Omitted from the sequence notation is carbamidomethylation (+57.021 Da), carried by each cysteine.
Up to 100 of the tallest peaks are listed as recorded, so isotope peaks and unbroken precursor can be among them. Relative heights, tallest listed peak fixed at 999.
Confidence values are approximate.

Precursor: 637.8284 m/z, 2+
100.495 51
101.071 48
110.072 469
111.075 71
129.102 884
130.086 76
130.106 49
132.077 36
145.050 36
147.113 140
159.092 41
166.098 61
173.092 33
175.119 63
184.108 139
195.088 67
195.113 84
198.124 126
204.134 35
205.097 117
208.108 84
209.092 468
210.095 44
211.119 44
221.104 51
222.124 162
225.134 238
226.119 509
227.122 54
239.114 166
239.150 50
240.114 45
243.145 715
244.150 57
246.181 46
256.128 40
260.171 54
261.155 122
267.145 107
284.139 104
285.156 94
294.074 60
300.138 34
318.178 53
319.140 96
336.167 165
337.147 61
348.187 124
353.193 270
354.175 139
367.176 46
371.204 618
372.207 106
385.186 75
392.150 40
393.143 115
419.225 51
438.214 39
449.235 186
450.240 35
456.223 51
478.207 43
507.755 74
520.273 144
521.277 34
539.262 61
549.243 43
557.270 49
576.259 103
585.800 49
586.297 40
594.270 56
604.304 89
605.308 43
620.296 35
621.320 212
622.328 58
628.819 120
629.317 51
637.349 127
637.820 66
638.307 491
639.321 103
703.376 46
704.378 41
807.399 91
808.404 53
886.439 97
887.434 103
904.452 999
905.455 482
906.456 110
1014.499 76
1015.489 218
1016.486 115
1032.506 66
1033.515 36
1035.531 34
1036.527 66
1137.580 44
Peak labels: 101.071 [imm. Q], 129.102 [y1-H2O], 130.086 [y1-NH3], 130.106 [y1-H2O 13C], 147.113 [y1], 159.092 [imm. W], 173.092 [internal-TA], 225.134 [b2-H2O], 226.119 [b2-NH3], 227.122 [b2-NH3 13C], 243.145 [b2], 244.150 [b2 13C], 261.155 [y2], 284.139 [internal-PW], 348.187 [y3], 353.193 [b3-H2O], 354.175 [b3-NH3], 367.176 [internal-PWT-H2O], 371.204 [b3], 372.207 [b3 13C], 385.186 [internal-PWT], 449.235 [y4], 450.240 [y4 13C], 456.223 [internal-PWTA], 507.755 [b9^2], 520.273 [y5], 521.277 [y5 13C], 557.270 [internal-PWTAT], 621.320 [y6], 622.328 [y6 13C], 628.819 [precursor-H2O^2], 629.317 [precursor-H2O^2 13C], 807.399 [y7], 808.404 [y7 13C], 886.439 [y8-H2O], 904.452 [y8], 905.455 [y8 13C], 906.456 [y8 13C2], 1014.499 [b9], 1015.489 [y9-NH3], 1016.486 [y9-NH3 13C], 1032.506 [y9], 1033.515 [y9 13C]
Best match: NKQPWTATSNK (prob. 0.99)
Cleavages seen: 9 of 10
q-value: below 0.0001
Source protein: FAS1 domain-containing protein (CHLRE_09g394200v5, A0A2K3DDA0)
Residues: 52-62
Organism: Chlamydomonas reinhardtii
Neutral mass: 1273.642 Da
Residues whose order the peaks leave open: N1-K2

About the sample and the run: Sampled organism(s): Chlamydomonas reinhardtii. The sample: strain: 21gr (CC-1690, mt+); genotype: wild type; material: cilia. The peptides come from proteins digested with trypsin. Fragmentation by HCD; spectra measured on Q Exactive HF.